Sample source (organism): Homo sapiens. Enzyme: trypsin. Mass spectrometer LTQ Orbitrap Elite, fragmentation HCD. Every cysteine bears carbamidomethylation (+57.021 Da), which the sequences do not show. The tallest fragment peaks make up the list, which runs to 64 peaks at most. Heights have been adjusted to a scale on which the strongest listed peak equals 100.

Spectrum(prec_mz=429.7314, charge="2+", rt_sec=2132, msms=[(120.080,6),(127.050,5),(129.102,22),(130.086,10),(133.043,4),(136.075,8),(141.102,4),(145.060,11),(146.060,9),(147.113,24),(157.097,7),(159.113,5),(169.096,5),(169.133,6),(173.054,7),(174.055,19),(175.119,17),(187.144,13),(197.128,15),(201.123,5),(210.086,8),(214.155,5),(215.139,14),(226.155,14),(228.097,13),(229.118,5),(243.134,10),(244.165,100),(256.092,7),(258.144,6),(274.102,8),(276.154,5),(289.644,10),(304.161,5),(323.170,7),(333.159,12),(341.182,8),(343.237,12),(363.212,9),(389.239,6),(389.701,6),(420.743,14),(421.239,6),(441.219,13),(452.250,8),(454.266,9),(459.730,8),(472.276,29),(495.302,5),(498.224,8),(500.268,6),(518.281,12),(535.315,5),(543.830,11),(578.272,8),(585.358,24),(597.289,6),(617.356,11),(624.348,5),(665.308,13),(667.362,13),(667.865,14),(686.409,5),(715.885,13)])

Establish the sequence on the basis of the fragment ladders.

Taking the precursor at m/z 429.7314 with its charge of 2+, we get a neutral mass of 857.448 Da.

y ladder as read from the C-terminus, with water plus a proton (19.018) as the base:
y1 147.113: +128.095 = K
y2 244.165: +97.052 = P
y3 343.237: +99.072 = V
y4 472.276: +129.039 = E
y5 585.358: +113.082 = L/I
y6 686.409: +101.051 = T
Intact peptide (MH+) less the final y ion: 172.05 = a gap that could be D + G

b-ion ladder, read starting at the N-terminus, from a single proton (1.007):
b2 173.054: +172.047 = a gap that could be D + G
b3 274.102: +101.048 = T

These steps get as far as [gap 172.047]TLEVPK, leaving the gaps open. L is written for L/I.

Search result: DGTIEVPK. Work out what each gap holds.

The gap of 172.047 is DG, calculated 172.048.
Total: 857.449 Da calculated, 857.448 Da from the precursor.

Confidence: 99%
Assignments:
147.11 → y1
244.17 → y2
343.24 → y3
472.28 → y4
585.36 → y5
686.41 → y6
173.05 → b2
274.10 → b3
129.10 → y1-H2O
130.09 → y1-NH3
226.16 → y2-H2O
454.27 → y4-H2O
363.21 → y7-H2O²⁺
256.09 → b3-H2O
498.22 → b5-H2O
597.29 → b6-H2O
145.06 → a2